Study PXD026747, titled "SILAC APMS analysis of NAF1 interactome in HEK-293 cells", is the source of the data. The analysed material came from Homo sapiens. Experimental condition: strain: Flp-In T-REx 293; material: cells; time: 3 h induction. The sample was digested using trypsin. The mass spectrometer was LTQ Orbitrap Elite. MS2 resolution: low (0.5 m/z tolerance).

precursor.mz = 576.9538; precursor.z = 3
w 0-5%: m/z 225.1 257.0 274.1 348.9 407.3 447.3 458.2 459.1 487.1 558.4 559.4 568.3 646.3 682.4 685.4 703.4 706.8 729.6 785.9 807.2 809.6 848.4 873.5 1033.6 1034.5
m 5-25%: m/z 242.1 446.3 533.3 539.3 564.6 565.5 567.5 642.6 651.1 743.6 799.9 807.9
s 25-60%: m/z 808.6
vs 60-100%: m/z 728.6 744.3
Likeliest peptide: IC[+57.0215]GDIHGQYYDLLR[+6.0201]
Match confidence: almost certain, 99%
Modifications: carbamidomethylation on C2 and a heavy SILAC label on R14 | Monoisotopic mass: 1727.8397 Da | Precursor error: -0.1 ppm | Intensity explained: 49% | Bonds covered: 8 of 13 | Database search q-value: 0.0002 | Neutral mass: 1727.840 Da
Assignments: 274.1 is b(2), 348.9 is b(6)++, 407.3 is y(3), 446.3 is b(4), 539.3 is y(13)+++, 559.4 is b(5), 642.6 is y(10)++, 685.4 is y(5), 728.6 is y(12)++, 799.9 is y(13)-NH3++ or y(13)-H2O++, 808.6 is y(13)++, 848.4 is y(6), 1033.6 is y(8), 1034.5 is y(8) isotope